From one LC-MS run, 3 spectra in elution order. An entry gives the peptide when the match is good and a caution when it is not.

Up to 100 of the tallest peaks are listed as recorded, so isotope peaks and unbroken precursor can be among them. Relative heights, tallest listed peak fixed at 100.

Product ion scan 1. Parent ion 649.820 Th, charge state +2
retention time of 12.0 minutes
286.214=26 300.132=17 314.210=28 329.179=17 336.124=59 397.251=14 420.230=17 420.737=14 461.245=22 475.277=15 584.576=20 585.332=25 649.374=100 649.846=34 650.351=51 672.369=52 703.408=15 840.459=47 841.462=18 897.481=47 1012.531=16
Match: SAQDGPAPAEK[Lactyl]R - uncertain
Peak assignments: 672.37 y5, 897.48 y8, 840.46 y7, 841.46 y7 iso1

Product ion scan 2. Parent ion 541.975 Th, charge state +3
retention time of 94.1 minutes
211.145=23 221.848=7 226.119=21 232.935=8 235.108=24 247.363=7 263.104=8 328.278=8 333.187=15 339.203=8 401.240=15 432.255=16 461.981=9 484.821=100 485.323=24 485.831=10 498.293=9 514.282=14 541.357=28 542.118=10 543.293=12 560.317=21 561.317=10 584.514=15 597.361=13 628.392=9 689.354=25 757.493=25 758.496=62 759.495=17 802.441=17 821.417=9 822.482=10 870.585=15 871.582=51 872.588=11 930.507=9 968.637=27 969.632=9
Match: K[Lactyl]SLPVPGALEQVASR - probable
Peak assignments: 689.35 y6, 560.32 y5, 226.12 int(PGA), 802.44 y7, 432.26 y4, 401.24 b3, 333.19 y3, 514.28 y10++, 597.36 b5, 822.48 b8, 561.32 y5 iso1, 498.29 b4, 930.51 y9, 339.20 b6-NH3++

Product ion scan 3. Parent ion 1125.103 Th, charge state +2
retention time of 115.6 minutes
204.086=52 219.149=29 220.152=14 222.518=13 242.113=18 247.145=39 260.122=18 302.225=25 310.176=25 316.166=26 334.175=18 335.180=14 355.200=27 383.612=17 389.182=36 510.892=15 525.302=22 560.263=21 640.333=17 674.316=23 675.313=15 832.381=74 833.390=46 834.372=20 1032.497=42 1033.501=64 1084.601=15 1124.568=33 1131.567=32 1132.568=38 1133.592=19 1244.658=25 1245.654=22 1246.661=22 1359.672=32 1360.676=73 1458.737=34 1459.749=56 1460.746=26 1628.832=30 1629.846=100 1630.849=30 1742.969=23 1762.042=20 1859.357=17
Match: VFSATLGLVDIVK[Lactyl]GTNSYYK with an M+2 precursor - probable
Peak assignments: 1629.85 y14 iso1, 832.38 y7, 1360.68 y11 iso1, 1033.50 y8 iso1, 1459.75 y12 iso1, 833.39 y7 iso1, 1032.50 y8, 247.15 b2, 1132.57 y9 iso1, 1458.74 y12, 1131.57 y9, 1359.67 y11, 1628.83 y14, 1630.85 y14 iso2, 219.15 a2, 1460.75 y12 iso2, 316.17 b3-H2O, 1244.66 y10, 310.18 y2, 674.32 y5, 1246.66 y10 iso2, 1245.65 y10 iso1, 560.26 y4, 242.11 int(SAT-H2O), 334.18 b3, 260.12 int(SAT), 675.31 y5 iso1

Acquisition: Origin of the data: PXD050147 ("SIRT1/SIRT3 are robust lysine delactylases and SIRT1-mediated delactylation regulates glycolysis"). The sample was sourced from Homo sapiens. The study asks whether the sirtuins SIRT1 and SIRT3 remove lysine lactylation (Kla) and which proteins they target. Proteins from wild-type, SIRT1 knockout and SIRT3 knockout HepG2 cells were digested, and lactylated or acetylated peptides were enriched with pan-specific antibodies and quantified. Recorded for this sample: strain: HepG2; material: cells; health: hepatoblastoma; genotype: SIRT1 knockout; extract: lysine lactylation peptide enrichment (pan anti-Kla). Proteolytic enzyme: trypsin. The measurements used Q Exactive HF as the mass spectrometer and HCD for fragmentation.